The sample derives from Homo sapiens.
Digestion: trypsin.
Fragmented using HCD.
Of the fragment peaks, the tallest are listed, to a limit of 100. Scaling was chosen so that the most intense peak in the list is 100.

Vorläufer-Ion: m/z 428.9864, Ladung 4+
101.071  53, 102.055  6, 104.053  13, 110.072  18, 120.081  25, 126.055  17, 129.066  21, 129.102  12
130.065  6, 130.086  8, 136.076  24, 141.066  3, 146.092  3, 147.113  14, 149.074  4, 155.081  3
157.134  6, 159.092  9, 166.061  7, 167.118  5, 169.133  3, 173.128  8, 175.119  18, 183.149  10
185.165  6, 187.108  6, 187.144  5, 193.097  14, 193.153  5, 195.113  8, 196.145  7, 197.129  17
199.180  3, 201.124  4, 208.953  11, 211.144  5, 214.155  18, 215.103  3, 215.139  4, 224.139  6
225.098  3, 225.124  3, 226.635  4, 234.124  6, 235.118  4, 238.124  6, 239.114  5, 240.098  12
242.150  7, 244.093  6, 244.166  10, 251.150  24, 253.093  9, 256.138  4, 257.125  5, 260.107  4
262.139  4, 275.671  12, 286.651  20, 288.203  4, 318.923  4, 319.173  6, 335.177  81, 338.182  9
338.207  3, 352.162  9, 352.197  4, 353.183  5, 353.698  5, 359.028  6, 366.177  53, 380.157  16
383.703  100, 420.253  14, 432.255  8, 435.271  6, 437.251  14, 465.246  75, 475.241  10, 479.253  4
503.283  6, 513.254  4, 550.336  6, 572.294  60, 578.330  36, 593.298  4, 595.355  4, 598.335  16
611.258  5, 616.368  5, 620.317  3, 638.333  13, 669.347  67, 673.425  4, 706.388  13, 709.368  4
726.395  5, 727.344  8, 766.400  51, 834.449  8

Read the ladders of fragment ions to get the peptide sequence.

The 4+ precursor ion, m/z 428.9864, has neutral mass 1711.916 Da.

Starting from water plus a proton (19.018), the y series reads from the C-terminus:
y1 175.119: +156.101 = R
y2 338.182: +163.063 = Y
y3 475.241: +137.059 = H
y4 572.294: +97.053 = P
y5 669.347: +97.053 = P
y6 766.400: +97.053 = P
MH+ exceeds the last y ion by 946.52, corresponding to an unresolved gap

b ladder, starting at 1.007 for a proton, read from the N-terminus:
b2 251.150: +250.143 = a gap (could be H + L/I, in either order)
b3 366.177: +115.027 = D
b4 465.246: +99.069 = V
b5 578.330: +113.084 = L/I
b6 706.388: +128.058 = Q
b7 834.449: +128.061 = Q

Across the two ladders, b 834.449 to the complement of y 766.400: 113.08 = L/I

So far the sequence reads (250.143 Da)DVLQQLPPPHYR, with masses in place of the unread parts. I and L are not distinguished.

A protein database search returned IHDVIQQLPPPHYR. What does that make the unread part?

250.143: IH, 250.143 by calculation
Calculated mass 1711.916 Da; observed 1711.916 Da.

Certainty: 99%
Labelled peaks: y1 (175.119), y2 (338.182), y3 (475.241), y3(2+) (238.124), y4 (572.294), y4(2+) (286.651), y5 (669.347), y5(2+) (335.177), y6 (766.400), y6(2+) (383.703), y6(3+) (256.138), b2 (251.150), b3 (366.177), b4 (465.246), b5 (578.330), b6 (706.388), b6(2+) (353.698), b7 (834.449), a4 (437.251), a5 (550.336), int. PP-28 (167.118), int. LP-28 (183.149), int. DV-28 (187.108), int. PP (195.113), int. LP (211.144), int. IQ-28 (214.155), int. DV (215.103), int. HD-28 (225.098), int. PH (235.118), int. IQ (242.150), int. HD (253.093), int. QQ (257.125), int. HDV (352.162), immonium Q (101.071), immonium H (110.072), immonium Y (136.076)